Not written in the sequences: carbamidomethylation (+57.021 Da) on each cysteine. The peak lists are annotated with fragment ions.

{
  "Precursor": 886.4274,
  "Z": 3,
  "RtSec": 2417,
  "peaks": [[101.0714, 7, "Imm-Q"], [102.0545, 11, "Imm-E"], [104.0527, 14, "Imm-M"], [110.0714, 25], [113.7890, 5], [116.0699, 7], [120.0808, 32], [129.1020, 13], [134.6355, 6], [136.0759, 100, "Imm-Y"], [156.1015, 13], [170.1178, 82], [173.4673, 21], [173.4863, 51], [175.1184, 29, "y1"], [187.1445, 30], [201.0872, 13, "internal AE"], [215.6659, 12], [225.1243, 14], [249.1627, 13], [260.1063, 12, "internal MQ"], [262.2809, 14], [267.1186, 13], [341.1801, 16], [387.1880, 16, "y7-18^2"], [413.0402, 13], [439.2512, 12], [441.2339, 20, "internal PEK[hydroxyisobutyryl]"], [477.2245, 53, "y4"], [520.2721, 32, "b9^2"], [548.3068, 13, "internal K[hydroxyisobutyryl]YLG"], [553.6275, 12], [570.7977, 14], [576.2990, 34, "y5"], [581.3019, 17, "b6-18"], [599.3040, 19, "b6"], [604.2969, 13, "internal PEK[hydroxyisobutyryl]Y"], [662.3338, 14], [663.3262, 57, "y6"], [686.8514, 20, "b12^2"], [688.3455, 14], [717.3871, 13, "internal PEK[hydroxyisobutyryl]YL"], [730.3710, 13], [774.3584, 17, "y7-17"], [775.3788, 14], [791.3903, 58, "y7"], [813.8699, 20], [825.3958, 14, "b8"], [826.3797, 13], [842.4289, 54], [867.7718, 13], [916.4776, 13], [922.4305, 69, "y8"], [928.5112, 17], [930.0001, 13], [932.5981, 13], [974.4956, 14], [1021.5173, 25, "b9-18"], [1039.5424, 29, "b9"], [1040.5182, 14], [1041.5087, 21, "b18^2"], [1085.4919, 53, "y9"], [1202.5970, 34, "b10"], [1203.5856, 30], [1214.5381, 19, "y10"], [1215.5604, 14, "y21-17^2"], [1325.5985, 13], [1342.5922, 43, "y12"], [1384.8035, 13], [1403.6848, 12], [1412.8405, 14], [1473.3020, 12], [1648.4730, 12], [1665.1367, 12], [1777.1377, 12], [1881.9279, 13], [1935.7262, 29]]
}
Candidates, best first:
1) LPEGTTPEK[hydroxyisobutyryl]YLGAEYMQSVGNMR	90%
PTMs: hydroxyisobutyrylation on K9; Chemical formula: C115H181N29O39S2; Monoisotopic mass: 2656.2513 Da; Mass error: +3.4 ppm; Share of listed intensity explained: 52%; Backbone bonds with an ion: 14 of 22; Source protein: Serotransferrin (Tf, Q921I1); Location: 659-681; Organism: Mus musculus; Order not shown by the fragments: L1-T6, P7-E8, G20-M22

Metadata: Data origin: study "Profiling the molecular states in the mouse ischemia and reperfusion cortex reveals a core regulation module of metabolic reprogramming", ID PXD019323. Derived from Mus musculus. The proteins were cleaved with trypsin. Fragmentation was carried out by HCD, with Q Exactive Plus as the instrument.